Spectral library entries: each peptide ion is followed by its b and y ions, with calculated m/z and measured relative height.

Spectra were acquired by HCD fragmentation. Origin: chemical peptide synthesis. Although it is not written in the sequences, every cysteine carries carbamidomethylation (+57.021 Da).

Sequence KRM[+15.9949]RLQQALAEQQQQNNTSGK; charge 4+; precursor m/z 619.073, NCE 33
147.11 5 y(1)
204.13 16 y(2)
285.20 1 b(2)
291.17 22 y(3)
319.85 1 b(7)^3
343.53 7 b(8)^3
374.68 3 y(7)^2
381.23 3 b(9)^3
392.21 15 y(4)
404.90 4 b(10)^3
415.24 1 b(6)^2
438.71 2 y(8)^2
447.92 9 b(11)^3
479.27 3 b(7)^2
490.61 6 b(12)^3
502.74 2 y(9)^2
506.26 14 y(5)
514.79 16 b(8)^2
533.29 4 b(13)^3
571.33 47 b(9)^2
575.98 3 b(14)^3
606.85 84 b(10)^2
618.66 2 b(15)^3
620.30 30 y(6)
656.68 1 b(16)^3
671.37 100 b(11)^2
730.36 5 y(19)^3
735.40 47 b(12)^2
748.36 25 y(7)
799.43 15 b(13)^2
863.46 4 b(14)^2
876.42 13 y(8)
927.49 1 b(15)^2
1004.48 3 y(9)

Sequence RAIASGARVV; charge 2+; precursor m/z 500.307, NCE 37
118.09 11 y(1)
217.15 15 y(2)
228.15 6 b(2)
250.15 1 b(5)^2
278.66 1 b(6)^2
314.18 3 b(7)^2
341.23 7 b(3)
373.26 2 y(3)
386.74 1 y(8)^2
392.23 100 b(8)^2
412.27 11 b(4)
441.77 13 b(9)^2
444.29 1 y(4)
499.30 10 b(5)
501.31 6 y(5)
556.32 19 b(6)
588.35 10 y(6)
627.36 16 b(7)
659.38 18 y(7)
772.47 17 y(8)
783.46 1 b(8)
843.50 20 y(9)

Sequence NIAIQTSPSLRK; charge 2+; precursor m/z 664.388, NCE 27
147.11 4 y(1)
228.13 69 b(2)
299.17 95 b(3)
303.21 4 y(2)
412.26 24 b(4)
458.76 9 y(8)^2
515.31 21 y(9)^2
540.31 5 b(5)
550.82 65 y(10)^2
591.34 1 b(11)^2
600.38 28 y(5)
607.37 7 y(11)^2
641.36 7 b(6)
687.41 37 y(6)
728.39 2 b(7)
788.46 63 y(7)
916.52 100 y(8)
1029.61 52 y(9)
1100.64 66 y(10)
1181.66 2 b(11)

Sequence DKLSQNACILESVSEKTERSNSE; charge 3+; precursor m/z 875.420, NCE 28
148.06 8 y(1)
235.09 6 y(2)
244.13 56 b(2)
357.21 59 b(3)
444.25 17 b(4)
459.21 7 b(8)^2
475.73 14 y(8)^2
540.25 7 y(9)^2
572.29 18 b(10)^2
572.30 18 b(5)
583.77 27 y(10)^2
592.27 14 y(5)
633.30 8 y(11)^2
676.82 25 y(12)^2
680.33 8 b(12)^2
686.35 8 b(6)
721.31 7 y(6)
741.34 9 y(13)^2
797.88 22 y(14)^2
822.36 48 y(7)
854.42 22 y(15)^2
917.41 15 b(8)
934.44 26 y(16)^2
950.45 22 y(8)
969.96 23 y(17)^2
1026.98 43 y(18)^2
1030.50 24 b(9)
1079.50 19 y(9)
1091.01 20 y(19)^2
1134.52 100 y(20)^2
1143.58 9 b(10)
1166.53 43 y(10)
1191.07 56 y(21)^2
1352.63 8 y(12)
1481.67 6 y(13)

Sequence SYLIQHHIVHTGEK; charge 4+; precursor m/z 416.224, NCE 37
147.11 64 y(1)
251.10 54 b(2)
276.16 12 y(2)
286.15 11 y(5)^2
333.18 54 y(3)
335.68 2 y(6)^2
364.19 4 b(3)
434.22 100 y(4)
460.75 42 y(8)^2
529.28 32 y(9)^2
571.28 84 y(5)
593.31 2 y(10)^2
649.85 9 y(11)^2
670.35 68 y(6)
706.39 3 y(12)^2
783.44 53 y(7)
920.49 60 y(8)
1057.55 10 y(9)

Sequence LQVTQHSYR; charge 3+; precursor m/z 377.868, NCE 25
175.12 8 y(1)
242.15 28 b(2)
281.64 15 y(4)^2
338.18 7 y(2)
341.22 1 b(3)
345.67 8 y(5)^2
396.19 52 y(6)^2
425.21 32 y(3)
442.27 1 b(4)
445.73 100 y(7)^2
479.24 1 b(8)^2
509.76 19 y(8)^2
562.27 44 y(4)
690.33 20 y(5)
791.38 24 y(6)
890.45 1 y(7)

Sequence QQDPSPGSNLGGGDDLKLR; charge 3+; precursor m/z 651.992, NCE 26
257.12 7 b(2)
265.19 2 y(4)^2
288.20 2 y(2)
322.71 1 y(5)^2
372.15 4 b(3)
408.73 2 y(7)^2
416.30 1 y(3)
437.24 3 y(8)^2
465.75 10 y(9)^2
522.30 5 y(10)^2
529.38 2 y(4)
556.24 3 b(5)
579.32 4 y(11)^2
622.83 4 y(12)^2
644.41 2 y(5)
651.34 14 y(13)^2
699.87 100 y(14)^2
710.31 1 b(7)
743.39 15 y(15)^2
759.44 1 y(6)
791.91 57 y(16)^2
797.34 1 b(8)
816.46 2 y(7)
849.43 24 y(17)^2
873.48 7 y(8)
911.39 5 b(9)
913.46 1 y(18)^2
930.50 27 y(9)
1043.58 3 y(10)
1081.49 1 b(11)
1157.63 1 y(11)
1244.66 1 y(12)
1398.73 1 y(14)